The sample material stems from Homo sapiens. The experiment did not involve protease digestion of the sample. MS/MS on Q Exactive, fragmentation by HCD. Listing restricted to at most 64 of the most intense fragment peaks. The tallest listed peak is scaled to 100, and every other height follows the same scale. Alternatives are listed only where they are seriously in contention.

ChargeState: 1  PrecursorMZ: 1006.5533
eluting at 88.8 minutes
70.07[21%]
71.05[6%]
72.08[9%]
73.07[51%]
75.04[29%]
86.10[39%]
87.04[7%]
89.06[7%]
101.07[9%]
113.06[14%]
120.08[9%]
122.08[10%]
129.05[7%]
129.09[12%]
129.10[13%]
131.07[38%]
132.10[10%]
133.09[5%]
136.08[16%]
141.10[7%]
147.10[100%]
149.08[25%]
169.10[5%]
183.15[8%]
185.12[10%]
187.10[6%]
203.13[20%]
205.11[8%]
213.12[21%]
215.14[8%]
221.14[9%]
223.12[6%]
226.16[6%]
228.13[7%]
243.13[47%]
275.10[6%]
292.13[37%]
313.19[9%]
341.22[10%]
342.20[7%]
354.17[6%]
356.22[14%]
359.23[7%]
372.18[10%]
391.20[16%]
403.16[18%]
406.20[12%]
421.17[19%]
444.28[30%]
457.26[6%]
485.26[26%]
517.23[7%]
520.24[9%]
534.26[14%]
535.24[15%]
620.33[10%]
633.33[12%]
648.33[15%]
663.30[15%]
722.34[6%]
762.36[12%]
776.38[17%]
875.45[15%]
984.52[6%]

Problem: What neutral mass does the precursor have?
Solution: 1005.546 Da, which is the difference m/z − 1.00728 multiplied by 1.

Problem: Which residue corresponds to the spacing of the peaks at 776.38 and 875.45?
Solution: Difference 99.07, in line with valine (V) (residue mass 99.07).

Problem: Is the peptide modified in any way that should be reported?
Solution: The answer is no.

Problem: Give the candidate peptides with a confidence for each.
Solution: LEIEYQVL
Certainty: probable

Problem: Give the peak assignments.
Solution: imm V 72.08, imm L/I 86.10, imm Q 101.07, y1 132.10, imm Y 136.08, a2 215.14, b2 243.13, y3-H2O 341.22, int EIE-H2O 354.17, b3 356.22, y3 359.23, int EIE 372.18, int YQV 391.20, int EYQ-H2O 403.16, int IEY 406.20, int EYQ 421.17, a4 457.26, b4 485.26, int EYQV 520.24, int IEYQ 534.26, int EIEY 535.24, a5 620.33, y5-H2O 633.33, b5 648.33, b6 776.38, b7 875.45

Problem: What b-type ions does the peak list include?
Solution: b2, b3, b4, b5, b6 and b7.

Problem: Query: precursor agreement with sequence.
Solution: +7.7 ppm, based on a calculated m/z of 1006.5455.

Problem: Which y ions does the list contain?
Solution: y1 and y3.